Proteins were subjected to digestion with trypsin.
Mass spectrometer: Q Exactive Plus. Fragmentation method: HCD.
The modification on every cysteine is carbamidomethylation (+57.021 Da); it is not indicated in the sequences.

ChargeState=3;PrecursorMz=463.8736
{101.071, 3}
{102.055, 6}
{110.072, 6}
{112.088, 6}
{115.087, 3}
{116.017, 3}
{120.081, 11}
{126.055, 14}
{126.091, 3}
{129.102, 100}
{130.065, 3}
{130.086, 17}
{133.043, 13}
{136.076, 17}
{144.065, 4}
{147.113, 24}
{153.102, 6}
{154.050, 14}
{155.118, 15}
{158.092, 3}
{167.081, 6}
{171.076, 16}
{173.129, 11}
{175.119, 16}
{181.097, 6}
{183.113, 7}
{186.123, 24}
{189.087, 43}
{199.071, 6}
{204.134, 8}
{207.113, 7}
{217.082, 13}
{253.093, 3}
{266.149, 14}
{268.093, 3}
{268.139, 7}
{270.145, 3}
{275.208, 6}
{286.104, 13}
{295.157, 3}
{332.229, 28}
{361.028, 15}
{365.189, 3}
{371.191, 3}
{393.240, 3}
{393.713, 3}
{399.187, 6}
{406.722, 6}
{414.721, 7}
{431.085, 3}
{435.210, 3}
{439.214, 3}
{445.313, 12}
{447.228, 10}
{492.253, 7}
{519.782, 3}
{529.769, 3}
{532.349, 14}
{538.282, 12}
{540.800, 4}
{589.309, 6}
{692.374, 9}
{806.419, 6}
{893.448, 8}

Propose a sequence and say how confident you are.
- SES(ph)LSNCSIGKK - 98%

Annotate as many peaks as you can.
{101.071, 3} none
{102.055, 6} immonium E
{110.072, 6} none
{112.088, 6} none
{115.087, 3} none
{116.017, 3} none
{120.081, 11} none
{126.055, 14} none
{126.091, 3} none
{129.102, 100} y1-H2O
{130.065, 3} none
{130.086, 17} y1-NH3
{133.043, 13} immonium C(cam)
{136.076, 17} none
{144.065, 4} none
{147.113, 24} y1
{153.102, 6} none
{154.050, 14} none
{155.118, 15} none
{158.092, 3} none
{167.081, 6} none
{171.076, 16} none
{173.129, 11} none
{175.119, 16} none
{181.097, 6} none
{183.113, 7} none
{186.123, 24} none
{189.087, 43} a2
{199.071, 6} b2-H2O
{204.134, 8} none
{207.113, 7} none
{217.082, 13} b2
{253.093, 3} none
{266.149, 14} none
{268.093, 3} none
{268.139, 7} none
{270.145, 3} none
{275.208, 6} y2
{286.104, 13} b3-H3PO4
{295.157, 3} none
{332.229, 28} y3
{361.028, 15} none
{365.189, 3} none
{371.191, 3} none
{393.240, 3} none
{393.713, 3} none
{399.187, 6} b4-H3PO4
{406.722, 6} none
{414.721, 7} none
{431.085, 3} none
{435.210, 3} none
{439.214, 3} none
{445.313, 12} y4
{447.228, 10} y8++
{492.253, 7} none
{519.782, 3} none
{529.769, 3} none
{532.349, 14} y5
{538.282, 12} y10-H3PO4++
{540.800, 4} none
{589.309, 6} none
{692.374, 9} y6
{806.419, 6} y7
{893.448, 8} y8